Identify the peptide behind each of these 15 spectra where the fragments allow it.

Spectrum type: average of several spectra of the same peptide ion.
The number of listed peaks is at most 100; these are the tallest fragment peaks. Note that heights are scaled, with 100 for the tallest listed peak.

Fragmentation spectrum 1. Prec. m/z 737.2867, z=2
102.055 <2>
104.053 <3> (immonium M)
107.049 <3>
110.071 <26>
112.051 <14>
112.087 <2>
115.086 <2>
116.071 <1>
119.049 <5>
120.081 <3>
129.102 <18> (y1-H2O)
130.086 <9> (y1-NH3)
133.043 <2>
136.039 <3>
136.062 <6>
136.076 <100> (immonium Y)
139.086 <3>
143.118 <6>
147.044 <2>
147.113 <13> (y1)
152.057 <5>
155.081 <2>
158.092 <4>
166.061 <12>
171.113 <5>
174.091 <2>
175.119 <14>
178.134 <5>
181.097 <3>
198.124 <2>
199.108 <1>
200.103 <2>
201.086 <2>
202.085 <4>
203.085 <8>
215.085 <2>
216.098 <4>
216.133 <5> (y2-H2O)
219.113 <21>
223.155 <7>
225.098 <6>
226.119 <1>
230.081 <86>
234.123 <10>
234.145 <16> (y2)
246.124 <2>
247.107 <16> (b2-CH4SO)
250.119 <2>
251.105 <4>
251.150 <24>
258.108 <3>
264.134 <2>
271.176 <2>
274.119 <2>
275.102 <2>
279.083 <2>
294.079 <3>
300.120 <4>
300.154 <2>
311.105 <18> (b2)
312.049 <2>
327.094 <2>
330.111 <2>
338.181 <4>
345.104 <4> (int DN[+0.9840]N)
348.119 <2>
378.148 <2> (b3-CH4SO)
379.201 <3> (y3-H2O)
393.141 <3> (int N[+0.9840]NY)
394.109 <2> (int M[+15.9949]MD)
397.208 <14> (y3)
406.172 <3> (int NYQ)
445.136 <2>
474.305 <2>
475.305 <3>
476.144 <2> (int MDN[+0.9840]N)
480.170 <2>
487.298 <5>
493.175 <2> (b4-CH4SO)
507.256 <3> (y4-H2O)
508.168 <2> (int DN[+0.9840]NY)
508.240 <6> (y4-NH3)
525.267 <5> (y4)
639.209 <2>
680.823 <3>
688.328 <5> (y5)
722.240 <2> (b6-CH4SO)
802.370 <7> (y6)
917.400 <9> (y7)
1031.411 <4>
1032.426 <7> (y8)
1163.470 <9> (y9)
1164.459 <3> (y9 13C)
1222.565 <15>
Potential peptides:
#1 YM[+15.9949]MDN[+0.9840]NYQYSK 0.95

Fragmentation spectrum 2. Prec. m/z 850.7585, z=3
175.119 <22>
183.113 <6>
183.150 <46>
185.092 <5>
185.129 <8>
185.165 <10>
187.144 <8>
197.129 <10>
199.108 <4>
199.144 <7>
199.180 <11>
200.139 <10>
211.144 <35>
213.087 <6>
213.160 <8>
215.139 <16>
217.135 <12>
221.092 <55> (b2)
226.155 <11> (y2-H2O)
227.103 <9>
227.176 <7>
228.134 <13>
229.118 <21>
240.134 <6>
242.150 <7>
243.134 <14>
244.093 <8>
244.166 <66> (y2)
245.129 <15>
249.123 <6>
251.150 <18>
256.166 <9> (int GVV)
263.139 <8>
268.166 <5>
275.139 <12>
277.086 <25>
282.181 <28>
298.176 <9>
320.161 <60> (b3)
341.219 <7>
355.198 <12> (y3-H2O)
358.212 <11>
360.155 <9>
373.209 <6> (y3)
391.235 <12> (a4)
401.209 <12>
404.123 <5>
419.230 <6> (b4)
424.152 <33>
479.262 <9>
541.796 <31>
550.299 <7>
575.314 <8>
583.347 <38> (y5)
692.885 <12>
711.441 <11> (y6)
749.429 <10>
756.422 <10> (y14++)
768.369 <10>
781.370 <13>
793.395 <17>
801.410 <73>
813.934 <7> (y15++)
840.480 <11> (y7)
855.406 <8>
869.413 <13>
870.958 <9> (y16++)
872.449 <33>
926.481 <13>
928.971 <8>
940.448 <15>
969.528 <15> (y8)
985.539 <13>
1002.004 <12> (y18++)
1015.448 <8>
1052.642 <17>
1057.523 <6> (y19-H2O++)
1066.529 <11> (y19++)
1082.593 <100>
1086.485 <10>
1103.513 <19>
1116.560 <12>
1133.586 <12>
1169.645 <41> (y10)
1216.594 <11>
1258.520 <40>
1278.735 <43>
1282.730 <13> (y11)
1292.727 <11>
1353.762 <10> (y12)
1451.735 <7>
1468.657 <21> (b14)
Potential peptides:
#1 YGVVEFDNN[+0.9840]GTAISLEEKPLEPK 0.95

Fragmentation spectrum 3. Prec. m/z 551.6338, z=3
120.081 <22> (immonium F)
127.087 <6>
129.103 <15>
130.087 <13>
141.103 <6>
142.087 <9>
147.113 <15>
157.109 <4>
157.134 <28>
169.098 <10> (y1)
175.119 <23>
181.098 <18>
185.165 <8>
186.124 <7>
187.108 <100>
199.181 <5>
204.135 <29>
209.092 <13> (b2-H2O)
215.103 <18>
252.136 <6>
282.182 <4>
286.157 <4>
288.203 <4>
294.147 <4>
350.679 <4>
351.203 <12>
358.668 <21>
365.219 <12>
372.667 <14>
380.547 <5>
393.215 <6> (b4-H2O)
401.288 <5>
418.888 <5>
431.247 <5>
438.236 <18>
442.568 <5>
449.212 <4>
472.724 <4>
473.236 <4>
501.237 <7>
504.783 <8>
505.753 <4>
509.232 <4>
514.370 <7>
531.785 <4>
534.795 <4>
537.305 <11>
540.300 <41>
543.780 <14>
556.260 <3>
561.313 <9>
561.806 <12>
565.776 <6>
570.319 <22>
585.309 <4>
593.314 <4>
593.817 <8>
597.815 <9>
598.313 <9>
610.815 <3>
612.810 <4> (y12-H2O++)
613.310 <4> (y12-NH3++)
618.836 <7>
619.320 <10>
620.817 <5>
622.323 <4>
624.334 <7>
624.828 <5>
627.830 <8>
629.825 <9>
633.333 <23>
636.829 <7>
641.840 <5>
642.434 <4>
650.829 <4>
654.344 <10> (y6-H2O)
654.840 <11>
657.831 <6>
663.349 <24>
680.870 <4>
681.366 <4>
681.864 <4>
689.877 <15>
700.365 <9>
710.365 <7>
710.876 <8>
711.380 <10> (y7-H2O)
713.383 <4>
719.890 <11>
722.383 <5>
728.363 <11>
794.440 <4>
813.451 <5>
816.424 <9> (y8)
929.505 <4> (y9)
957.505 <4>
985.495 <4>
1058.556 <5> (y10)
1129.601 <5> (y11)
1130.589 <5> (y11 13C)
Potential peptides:
#1 EPAILAEISGIVSFGK and a sodium ion in place of a proton (+21.982 Da), position not fixed by the fragments 0.90

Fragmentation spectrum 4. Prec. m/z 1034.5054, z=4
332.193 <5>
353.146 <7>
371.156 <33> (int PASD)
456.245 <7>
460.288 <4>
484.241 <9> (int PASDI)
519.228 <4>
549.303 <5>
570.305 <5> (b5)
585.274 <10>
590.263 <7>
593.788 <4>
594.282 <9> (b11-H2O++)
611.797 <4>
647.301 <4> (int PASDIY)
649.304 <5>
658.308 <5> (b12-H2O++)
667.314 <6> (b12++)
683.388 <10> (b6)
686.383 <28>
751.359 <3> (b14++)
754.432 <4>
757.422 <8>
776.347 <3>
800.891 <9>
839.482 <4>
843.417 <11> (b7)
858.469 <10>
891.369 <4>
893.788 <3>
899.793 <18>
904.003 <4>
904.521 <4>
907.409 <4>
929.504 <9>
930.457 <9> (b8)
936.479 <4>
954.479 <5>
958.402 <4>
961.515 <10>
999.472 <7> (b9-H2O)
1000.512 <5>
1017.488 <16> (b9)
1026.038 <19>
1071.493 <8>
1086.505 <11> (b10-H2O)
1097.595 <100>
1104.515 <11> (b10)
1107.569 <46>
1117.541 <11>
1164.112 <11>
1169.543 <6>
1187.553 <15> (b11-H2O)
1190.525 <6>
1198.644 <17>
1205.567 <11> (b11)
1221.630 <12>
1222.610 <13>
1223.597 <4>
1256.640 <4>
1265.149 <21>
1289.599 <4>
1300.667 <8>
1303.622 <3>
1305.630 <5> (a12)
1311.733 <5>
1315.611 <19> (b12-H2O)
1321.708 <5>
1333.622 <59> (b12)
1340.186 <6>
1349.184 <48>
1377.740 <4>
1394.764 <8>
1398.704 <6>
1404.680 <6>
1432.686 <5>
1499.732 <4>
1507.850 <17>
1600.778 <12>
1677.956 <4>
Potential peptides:
#1 YVIGHLC[+57.0215]SSSTQPASDIYEDEGILMITPAATAPELTARG 0.90

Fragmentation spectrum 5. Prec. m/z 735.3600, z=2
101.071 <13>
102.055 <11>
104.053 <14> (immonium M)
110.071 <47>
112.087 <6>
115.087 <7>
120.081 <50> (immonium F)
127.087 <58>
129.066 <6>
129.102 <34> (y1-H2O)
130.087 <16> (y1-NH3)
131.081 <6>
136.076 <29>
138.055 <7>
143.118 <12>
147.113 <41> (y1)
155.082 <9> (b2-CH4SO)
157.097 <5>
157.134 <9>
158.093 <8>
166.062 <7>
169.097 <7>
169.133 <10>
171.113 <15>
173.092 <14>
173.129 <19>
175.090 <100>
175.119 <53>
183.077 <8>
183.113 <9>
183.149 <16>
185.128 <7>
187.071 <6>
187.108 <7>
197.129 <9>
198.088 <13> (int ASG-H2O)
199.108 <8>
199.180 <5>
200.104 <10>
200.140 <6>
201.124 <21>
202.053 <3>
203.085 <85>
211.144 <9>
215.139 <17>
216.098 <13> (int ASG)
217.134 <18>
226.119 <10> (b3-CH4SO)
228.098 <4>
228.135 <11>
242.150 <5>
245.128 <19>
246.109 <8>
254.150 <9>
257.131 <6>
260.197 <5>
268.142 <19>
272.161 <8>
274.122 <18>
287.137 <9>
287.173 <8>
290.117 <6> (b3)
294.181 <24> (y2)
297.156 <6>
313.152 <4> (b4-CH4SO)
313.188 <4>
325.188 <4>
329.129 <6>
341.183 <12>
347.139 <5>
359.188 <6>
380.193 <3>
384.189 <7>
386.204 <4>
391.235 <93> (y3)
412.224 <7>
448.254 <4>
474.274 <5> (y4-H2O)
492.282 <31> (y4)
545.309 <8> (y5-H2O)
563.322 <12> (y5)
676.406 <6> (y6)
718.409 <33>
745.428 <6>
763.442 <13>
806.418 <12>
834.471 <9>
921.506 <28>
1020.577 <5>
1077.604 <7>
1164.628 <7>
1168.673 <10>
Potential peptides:
#1 AM[+15.9949]ASGVSACLATPFK 0.98

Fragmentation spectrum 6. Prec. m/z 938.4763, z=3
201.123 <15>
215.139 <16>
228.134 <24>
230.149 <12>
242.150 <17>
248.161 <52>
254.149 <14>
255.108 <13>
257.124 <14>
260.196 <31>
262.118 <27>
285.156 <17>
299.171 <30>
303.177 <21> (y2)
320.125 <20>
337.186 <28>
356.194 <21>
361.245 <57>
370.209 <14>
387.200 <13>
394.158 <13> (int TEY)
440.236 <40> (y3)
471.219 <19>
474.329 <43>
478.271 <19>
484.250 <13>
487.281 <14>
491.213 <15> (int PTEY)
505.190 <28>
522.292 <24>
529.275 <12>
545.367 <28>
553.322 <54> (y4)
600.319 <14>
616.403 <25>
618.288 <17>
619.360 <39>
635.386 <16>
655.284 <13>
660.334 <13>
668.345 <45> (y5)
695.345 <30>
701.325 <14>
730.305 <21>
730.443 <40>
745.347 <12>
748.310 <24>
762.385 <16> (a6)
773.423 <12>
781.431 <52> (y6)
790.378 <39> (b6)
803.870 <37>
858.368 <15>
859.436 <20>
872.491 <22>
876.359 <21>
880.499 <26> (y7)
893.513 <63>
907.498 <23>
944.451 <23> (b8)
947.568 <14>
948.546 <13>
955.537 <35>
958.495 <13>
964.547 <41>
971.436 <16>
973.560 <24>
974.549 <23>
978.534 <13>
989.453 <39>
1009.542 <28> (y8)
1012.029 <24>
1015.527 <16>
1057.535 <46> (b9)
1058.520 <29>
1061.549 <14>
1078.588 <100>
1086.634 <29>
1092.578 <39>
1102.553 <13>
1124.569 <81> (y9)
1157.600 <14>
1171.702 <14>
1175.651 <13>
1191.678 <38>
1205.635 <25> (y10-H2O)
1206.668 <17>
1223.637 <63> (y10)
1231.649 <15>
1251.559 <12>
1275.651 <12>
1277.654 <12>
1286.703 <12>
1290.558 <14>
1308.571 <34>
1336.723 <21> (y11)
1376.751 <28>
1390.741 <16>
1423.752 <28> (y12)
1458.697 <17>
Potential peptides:
#1 WPTEYLPGIFN[+0.9840]ASLVDEVLDIHQR 0.99

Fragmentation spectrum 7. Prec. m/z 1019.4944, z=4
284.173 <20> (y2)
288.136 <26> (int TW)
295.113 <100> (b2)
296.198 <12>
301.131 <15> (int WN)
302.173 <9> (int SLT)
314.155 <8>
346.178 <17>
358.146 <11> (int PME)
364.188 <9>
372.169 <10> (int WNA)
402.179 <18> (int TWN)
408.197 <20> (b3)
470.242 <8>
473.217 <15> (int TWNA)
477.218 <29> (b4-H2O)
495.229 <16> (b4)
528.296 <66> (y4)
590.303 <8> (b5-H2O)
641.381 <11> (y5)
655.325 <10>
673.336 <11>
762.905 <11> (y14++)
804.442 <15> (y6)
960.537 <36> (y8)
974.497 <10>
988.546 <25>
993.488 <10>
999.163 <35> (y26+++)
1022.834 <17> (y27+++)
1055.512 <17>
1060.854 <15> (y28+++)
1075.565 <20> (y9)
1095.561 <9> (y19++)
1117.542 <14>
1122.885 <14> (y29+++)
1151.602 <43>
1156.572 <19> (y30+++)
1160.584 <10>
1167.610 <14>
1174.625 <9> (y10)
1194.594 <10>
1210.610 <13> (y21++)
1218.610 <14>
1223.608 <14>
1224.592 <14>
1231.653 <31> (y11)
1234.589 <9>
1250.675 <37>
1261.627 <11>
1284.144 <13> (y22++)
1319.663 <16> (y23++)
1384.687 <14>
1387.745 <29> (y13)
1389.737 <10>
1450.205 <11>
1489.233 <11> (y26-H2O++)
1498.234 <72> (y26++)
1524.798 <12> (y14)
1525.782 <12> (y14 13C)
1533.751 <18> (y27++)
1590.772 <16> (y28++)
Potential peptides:
#1 YMLSLTWNAPMEAFTEKDQFFHGVGVDGVYLPFHK 0.99

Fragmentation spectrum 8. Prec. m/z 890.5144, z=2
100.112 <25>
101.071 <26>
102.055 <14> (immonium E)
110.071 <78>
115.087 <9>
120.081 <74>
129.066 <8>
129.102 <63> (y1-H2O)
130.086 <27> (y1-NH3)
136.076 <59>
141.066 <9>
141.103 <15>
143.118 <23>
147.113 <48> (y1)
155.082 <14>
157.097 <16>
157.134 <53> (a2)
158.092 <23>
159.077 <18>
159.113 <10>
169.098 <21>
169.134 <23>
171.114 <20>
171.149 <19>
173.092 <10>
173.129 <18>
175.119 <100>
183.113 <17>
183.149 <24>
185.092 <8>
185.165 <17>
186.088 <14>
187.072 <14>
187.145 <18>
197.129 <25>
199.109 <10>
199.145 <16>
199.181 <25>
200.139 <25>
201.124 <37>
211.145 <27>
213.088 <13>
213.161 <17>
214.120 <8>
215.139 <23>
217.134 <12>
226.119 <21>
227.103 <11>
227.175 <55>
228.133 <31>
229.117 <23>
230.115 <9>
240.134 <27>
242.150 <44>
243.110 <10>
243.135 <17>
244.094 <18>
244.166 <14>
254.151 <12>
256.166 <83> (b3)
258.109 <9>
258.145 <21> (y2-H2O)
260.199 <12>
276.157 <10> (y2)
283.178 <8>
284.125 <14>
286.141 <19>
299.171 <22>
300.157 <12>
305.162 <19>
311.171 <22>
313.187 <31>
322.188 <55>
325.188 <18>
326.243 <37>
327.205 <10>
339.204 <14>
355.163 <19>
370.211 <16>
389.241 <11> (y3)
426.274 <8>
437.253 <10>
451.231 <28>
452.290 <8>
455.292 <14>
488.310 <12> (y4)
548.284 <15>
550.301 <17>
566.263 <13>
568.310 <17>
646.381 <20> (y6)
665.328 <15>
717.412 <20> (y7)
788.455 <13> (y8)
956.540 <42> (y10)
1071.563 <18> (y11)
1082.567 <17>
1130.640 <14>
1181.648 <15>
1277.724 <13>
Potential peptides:
#1 ALAINL[+14.0157]VDPAAAGTVIEK 0.99

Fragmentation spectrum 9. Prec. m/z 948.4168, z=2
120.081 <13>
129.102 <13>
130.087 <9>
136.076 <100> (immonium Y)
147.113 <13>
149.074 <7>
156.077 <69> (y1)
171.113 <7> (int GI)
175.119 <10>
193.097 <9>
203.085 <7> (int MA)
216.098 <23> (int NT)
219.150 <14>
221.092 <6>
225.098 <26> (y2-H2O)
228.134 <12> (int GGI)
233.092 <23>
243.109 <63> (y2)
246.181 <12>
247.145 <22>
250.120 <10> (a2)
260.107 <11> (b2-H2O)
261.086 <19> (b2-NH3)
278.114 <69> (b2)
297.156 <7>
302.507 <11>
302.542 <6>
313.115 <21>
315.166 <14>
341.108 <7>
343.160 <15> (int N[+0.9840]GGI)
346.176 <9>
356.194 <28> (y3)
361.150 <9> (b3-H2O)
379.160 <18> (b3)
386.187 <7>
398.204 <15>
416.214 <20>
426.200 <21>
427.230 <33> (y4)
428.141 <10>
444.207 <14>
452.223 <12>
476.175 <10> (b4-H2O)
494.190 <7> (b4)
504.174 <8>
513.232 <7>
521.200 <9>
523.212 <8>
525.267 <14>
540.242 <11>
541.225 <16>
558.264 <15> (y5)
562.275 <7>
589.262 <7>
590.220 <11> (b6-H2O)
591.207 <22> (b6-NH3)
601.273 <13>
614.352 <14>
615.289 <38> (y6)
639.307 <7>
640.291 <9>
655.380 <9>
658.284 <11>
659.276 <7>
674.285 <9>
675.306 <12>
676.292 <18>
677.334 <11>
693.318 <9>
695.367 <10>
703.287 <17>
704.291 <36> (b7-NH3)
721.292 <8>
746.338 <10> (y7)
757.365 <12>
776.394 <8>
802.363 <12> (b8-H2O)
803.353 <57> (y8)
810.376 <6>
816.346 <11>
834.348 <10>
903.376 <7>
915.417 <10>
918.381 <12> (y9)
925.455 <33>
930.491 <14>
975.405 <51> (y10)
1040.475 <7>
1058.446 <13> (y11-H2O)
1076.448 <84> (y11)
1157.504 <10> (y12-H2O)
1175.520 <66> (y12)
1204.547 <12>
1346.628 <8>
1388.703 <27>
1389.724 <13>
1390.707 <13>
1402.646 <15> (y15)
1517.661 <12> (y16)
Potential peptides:
#1 YNTN[+0.9840]GGIVTGDGMGMALSH 0.99

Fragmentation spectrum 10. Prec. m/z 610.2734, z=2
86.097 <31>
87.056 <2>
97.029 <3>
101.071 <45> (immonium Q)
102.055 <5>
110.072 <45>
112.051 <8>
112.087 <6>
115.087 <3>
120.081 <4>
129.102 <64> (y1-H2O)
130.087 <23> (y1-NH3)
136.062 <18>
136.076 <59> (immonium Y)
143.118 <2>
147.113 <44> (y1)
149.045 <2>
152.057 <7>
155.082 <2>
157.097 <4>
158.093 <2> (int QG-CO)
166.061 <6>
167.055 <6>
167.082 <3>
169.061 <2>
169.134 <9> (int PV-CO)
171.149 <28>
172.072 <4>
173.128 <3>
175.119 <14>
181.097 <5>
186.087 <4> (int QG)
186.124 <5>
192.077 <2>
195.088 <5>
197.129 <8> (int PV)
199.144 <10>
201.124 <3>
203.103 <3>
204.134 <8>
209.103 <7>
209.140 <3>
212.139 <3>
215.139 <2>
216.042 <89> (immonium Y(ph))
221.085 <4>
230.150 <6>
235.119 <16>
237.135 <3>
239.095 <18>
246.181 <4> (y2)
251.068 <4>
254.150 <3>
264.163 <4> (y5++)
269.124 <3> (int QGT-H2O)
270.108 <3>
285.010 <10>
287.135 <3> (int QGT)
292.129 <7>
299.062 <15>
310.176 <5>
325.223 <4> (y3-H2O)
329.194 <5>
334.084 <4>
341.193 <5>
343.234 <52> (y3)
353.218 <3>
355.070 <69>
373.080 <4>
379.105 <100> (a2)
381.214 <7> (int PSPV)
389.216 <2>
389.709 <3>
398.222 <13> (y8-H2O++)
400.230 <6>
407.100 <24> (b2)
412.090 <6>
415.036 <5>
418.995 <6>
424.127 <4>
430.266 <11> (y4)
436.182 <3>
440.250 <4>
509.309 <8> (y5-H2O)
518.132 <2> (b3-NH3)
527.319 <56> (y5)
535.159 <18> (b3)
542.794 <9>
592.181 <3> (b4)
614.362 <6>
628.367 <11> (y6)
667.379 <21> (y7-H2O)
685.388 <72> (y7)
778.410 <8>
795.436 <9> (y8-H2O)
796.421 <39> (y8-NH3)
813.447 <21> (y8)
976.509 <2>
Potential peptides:
#1 YY[+79.9663]QGTPSPVK 0.50
#2 Y[+79.9663]YQGTPSPVK 0.45
The fragments leave the site open.

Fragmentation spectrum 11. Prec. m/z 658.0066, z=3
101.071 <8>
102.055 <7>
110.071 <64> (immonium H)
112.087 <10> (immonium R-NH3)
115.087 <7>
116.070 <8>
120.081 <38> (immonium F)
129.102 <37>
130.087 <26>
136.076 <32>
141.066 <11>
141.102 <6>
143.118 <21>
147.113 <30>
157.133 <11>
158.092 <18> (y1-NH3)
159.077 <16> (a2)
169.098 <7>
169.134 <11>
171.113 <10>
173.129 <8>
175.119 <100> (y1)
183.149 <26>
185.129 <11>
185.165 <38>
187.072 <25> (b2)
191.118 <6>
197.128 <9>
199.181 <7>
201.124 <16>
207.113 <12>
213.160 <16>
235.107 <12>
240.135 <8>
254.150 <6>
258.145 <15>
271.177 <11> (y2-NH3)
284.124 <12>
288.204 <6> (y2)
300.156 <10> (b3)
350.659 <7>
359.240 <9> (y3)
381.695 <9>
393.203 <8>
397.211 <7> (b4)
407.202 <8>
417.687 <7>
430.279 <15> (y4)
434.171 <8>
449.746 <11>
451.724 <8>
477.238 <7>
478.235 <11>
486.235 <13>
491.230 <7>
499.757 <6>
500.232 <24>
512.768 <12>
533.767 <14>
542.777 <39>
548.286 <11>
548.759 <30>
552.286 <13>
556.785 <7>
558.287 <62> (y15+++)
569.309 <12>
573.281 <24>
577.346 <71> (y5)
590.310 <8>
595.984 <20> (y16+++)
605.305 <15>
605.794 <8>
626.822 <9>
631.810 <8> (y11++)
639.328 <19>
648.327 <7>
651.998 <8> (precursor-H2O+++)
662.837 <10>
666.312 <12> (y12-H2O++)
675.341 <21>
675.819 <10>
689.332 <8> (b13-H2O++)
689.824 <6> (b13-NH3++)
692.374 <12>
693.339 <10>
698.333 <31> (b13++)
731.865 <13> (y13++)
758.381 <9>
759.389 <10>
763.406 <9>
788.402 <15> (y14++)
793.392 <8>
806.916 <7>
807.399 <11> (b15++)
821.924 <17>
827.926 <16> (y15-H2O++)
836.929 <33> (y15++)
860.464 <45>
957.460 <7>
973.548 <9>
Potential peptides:
#1 ADLPLLSHNLPADFAALR, carrying a potassium ion in place of a proton (+37.956 Da) at an undetermined site 0.99

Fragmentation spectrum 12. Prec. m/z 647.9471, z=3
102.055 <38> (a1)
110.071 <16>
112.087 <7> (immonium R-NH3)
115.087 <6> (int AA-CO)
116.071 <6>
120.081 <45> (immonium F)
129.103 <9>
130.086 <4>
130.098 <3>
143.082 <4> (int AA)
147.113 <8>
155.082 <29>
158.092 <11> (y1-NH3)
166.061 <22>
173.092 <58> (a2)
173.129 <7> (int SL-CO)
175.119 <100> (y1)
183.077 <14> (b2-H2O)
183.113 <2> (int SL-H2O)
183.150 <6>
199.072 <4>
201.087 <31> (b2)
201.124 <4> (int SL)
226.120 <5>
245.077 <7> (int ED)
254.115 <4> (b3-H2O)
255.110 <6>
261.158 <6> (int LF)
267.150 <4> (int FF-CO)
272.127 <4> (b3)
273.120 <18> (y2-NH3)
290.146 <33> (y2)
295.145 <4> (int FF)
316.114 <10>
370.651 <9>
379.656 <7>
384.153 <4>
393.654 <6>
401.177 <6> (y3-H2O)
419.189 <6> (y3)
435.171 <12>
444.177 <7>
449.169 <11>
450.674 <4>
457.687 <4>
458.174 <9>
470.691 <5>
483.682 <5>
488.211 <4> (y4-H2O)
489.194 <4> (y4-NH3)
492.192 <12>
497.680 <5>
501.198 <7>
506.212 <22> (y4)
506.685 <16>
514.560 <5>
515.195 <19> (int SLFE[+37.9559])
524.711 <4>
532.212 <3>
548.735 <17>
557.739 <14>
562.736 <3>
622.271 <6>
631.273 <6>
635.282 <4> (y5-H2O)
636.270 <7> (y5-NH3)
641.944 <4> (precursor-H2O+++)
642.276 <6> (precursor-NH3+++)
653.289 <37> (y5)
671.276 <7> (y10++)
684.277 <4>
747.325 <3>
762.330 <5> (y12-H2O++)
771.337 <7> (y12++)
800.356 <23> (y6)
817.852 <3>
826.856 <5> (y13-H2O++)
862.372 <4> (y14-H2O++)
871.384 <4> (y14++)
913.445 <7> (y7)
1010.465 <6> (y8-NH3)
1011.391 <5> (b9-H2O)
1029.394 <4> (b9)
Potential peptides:
#1 EAAESLFENLFFSEDR + a potassium ion in place of a proton (+37.956 Da) (site open) 0.99

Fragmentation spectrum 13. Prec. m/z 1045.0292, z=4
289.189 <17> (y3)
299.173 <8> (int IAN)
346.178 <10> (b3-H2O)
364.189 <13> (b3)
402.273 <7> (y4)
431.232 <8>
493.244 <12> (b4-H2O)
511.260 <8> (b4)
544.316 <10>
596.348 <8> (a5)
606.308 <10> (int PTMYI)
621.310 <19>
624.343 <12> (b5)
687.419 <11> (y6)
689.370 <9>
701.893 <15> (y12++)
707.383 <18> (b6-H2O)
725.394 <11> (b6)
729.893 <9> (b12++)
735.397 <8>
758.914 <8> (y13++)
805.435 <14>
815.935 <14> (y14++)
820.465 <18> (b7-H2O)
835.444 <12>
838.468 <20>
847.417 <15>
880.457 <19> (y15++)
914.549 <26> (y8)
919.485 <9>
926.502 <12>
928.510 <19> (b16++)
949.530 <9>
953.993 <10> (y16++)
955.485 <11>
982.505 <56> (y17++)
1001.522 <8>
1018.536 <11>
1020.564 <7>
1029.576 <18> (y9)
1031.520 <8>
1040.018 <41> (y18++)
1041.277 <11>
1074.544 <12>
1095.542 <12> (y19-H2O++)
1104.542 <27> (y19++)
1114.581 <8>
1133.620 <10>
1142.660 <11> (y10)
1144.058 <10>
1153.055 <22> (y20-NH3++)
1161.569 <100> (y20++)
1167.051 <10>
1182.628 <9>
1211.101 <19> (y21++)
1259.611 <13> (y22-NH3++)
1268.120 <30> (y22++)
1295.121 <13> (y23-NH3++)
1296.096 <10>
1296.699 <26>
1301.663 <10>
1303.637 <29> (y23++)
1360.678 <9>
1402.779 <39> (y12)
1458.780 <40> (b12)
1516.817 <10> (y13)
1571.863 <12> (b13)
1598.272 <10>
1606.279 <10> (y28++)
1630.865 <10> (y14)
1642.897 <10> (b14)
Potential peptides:
#1 YLSFLTLKPTMYIANVNEDGFENNPYLDQVREIAAK 0.99

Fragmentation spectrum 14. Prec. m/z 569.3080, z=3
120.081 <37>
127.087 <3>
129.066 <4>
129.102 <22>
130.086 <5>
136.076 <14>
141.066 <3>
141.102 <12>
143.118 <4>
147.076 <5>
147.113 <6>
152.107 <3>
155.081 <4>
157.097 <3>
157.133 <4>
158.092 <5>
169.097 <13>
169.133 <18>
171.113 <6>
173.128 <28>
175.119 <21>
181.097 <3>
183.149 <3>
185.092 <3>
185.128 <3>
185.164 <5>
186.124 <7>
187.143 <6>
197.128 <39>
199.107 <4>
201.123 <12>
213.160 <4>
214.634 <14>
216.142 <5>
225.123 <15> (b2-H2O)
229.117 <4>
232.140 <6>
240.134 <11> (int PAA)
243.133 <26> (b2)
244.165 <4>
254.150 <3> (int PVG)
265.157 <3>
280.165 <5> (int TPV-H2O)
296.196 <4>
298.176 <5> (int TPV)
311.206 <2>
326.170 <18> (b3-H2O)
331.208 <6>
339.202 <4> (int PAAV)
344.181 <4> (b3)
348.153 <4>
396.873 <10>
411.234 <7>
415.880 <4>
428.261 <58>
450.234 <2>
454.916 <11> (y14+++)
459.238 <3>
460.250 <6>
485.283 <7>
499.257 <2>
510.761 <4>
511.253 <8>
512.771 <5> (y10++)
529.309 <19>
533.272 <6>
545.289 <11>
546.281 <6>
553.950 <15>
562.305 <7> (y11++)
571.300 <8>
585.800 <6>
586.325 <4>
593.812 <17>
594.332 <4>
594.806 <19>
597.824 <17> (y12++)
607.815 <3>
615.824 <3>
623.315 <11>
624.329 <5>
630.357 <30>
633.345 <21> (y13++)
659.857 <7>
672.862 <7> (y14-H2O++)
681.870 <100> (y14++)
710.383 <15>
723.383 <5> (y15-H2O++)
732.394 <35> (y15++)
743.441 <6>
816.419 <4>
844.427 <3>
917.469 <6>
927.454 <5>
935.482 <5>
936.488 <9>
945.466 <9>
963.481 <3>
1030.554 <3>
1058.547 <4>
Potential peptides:
#1 ELTPAAVTGTLTTPVGR with a sodium ion in place of a proton (+21.982 Da) (unlocalised) 0.90

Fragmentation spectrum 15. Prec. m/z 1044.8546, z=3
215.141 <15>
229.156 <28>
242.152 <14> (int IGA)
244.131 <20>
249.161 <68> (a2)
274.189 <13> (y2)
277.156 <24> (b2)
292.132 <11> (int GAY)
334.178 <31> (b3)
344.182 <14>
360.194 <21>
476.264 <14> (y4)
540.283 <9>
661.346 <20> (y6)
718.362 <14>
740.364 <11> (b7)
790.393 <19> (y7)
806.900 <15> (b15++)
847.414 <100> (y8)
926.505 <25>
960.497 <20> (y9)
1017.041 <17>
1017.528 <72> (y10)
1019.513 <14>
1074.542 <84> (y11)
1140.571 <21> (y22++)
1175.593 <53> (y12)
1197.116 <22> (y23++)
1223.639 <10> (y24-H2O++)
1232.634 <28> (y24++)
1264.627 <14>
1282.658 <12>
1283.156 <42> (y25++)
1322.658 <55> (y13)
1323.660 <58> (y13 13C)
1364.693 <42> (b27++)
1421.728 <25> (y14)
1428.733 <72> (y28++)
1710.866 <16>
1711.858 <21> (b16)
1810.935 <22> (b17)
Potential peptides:
#1 YIGAYTALMDGR[+0.9840]LDAVVFTGGIGENAAMVR 0.99

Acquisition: This sample is of Escherichia coli origin. Fragmentation used: HCD.